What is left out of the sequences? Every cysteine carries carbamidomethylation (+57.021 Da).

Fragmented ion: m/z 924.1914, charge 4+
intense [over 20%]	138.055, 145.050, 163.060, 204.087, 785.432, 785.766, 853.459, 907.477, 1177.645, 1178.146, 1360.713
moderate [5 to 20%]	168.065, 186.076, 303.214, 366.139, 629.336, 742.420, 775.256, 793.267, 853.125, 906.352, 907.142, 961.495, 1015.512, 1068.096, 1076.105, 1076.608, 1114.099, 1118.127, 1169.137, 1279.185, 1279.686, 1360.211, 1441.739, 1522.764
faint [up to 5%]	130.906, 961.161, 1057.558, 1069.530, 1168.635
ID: unknown
Neutral mass: 3692.736 Da

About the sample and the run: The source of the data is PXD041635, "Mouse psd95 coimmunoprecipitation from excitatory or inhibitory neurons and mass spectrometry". The sample was prepared from Mus musculus. Protein digestion was performed with trypsin. The spectra come from LTQ, and fragmentation was by HCD.